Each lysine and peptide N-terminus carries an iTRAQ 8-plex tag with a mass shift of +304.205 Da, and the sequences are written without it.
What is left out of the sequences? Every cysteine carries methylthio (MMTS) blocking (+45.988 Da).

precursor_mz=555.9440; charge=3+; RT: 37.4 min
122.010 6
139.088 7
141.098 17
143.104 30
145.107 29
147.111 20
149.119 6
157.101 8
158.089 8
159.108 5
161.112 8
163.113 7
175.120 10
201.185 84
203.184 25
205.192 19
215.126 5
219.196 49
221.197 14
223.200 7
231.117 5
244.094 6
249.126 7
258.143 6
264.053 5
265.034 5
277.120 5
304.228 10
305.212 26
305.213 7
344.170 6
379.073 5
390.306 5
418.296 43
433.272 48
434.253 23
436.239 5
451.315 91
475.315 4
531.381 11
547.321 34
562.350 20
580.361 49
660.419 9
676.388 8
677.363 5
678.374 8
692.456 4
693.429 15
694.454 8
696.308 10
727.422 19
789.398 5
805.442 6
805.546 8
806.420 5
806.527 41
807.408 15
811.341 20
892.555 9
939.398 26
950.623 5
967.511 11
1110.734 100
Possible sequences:
* QNCDQFEK | very high
PTMs: only the fixed ones
Molecular formula: C56[13C]14H112N18[15N]2O22S2
Calculated mass: 1664.8112 Da
Error: -0.6 ppm
Explained intensity: 29%
Cleavages seen: 7 of 7
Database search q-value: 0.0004
From protein: Albumin (ALB, P02769)
Protein positions: 413-420
Taxon: Bos taurus
Neutral mass: 1664.810 Da
Labelled peaks: 451.315 (y1); 580.361 (y2); 433.272 (b1); 547.321 (b2); 939.398 (b5); 562.350 (y2-H2O); 811.341 (b4); 727.422 (y3); 696.308 (b3); 305.213 (cleaved tag); 379.073 (int NCD)

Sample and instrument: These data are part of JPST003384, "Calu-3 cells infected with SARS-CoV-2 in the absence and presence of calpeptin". The sample originates from Homo sapiens. The protease used was trypsin. Acquired on TripleTOF 5600.